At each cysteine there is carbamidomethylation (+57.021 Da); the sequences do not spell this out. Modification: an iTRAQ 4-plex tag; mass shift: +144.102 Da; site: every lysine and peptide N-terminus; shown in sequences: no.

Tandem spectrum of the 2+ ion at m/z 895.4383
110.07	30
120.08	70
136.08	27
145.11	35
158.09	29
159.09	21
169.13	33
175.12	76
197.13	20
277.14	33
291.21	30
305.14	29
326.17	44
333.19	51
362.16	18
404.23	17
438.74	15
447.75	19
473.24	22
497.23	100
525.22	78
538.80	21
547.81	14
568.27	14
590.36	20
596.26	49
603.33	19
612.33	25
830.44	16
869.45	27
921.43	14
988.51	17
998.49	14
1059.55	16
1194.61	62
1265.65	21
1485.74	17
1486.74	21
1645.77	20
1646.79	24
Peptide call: CGYAPVEFFLEGTR
Assignment confidence: very strong
Alternatives: none
Modifications: only the fixed ones; Formula: C79[13C]3H120N19[15N]O23S; Bond coverage: 8 of 13; From protein: Dihydroxyacetone phosphate acyltransferase (Gnpat, P98192); Residues: 232-245; Observed mass: 1788.862 Da; Order not fixed by the main ion series: P5-V6, F8-E11, G12-T13
Peak identities: 175.12 (y1) | 333.19 (y3) | 869.45 (y7) | 998.49 (y8) | 1194.61 (y10) | 1265.65 (y11) | 1485.74 (y13) | 305.14 (b1) | 362.16 (b2) | 525.22 (b3) | 596.26 (b4) | 921.43 (b7) | 158.09 (y1-NH3) | 277.14 (a1) | 497.23 (a3) | 568.27 (a4) | 169.13 (int(PV-CO)) | 197.13 (int(PV)) | 326.17 (int(PVE)) | 473.24 (int(PVEF)) | 120.08 (imm F) | 136.08 (imm Y) | 145.11 (cleaved tag) | 1486.74 (y13 isotope)

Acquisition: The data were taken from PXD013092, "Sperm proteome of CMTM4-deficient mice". The specimen is from Mus musculus. The sample: material: sperm; itraq mix: Cmtm4 knockout and wild type. The digestion used trypsin. Acquired on Q Exactive.